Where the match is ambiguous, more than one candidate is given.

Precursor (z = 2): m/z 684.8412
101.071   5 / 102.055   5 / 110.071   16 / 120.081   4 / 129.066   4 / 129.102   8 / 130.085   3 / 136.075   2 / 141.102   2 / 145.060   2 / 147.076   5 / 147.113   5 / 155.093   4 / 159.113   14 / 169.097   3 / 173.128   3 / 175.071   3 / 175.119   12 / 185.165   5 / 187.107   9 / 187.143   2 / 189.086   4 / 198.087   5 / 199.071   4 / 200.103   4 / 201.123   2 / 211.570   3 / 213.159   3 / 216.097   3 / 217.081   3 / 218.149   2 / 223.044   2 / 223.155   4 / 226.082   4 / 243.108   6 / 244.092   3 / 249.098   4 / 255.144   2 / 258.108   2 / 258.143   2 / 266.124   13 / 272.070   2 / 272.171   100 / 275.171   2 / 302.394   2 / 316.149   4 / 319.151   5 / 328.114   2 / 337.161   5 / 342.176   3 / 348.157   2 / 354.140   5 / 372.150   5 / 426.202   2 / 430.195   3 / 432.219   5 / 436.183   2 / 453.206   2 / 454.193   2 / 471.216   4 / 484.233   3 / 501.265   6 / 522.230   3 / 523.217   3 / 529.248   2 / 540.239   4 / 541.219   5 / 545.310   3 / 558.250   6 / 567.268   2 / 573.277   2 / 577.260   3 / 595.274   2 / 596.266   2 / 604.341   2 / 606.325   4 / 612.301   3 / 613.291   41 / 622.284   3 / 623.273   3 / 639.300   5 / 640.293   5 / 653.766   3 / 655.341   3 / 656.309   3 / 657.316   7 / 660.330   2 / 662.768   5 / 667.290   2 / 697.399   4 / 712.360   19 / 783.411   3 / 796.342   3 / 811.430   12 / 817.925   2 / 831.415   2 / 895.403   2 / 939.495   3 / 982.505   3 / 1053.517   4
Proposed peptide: SVENQVVPEDPR
Match probability: 99%
Modifications: none; Monoisotopic mass: 1367.6681 Da; Precursor mass error: -0.2 ppm; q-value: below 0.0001; Stretches of unproven order: S1-V2, P8-D10
Fragment annotation: imm Q 101.071, imm E 102.055, a2 159.113, b2-H2O 169.097, y1 175.119, b2 187.107, internal EN-CO 216.097, internal EN-H2O 226.082, internal NQ 243.108, internal EN 244.092, y2-NH3 255.144, y2 272.171, b3 316.149, internal NQV 342.176, internal ENQ-H2O 354.140, internal ENQ 372.150, b4 430.195, internal VENQ 471.216, b5-H2O 540.239, b5-NH3 541.219, b5 558.250, y5-H2O 595.274, y5-NH3 596.266, y5 613.291, b6-H2O 639.300, b6-NH3 640.293, b6 657.316, y6 712.360, y7 811.430, y8 939.495, y9 1053.517

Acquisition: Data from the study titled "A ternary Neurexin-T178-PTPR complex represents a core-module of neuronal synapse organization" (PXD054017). Species listed for the study: Mus musculus and Rattus norvegicus. Recorded for this sample: material: brain membrane fraction; treatment: none (input membranes); method: Q Exactive HF-X, HCD top25. Enzyme: trypsin. Frag. method: HCD.